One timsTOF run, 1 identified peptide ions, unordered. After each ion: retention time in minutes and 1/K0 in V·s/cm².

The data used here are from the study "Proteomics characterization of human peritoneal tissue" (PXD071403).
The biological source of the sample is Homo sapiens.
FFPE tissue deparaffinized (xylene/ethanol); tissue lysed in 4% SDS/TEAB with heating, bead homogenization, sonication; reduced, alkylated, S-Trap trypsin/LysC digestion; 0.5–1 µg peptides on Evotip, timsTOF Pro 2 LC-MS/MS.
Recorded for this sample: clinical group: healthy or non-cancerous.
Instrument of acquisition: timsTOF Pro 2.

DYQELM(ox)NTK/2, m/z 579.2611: 15.7 min, 1/K0 0.859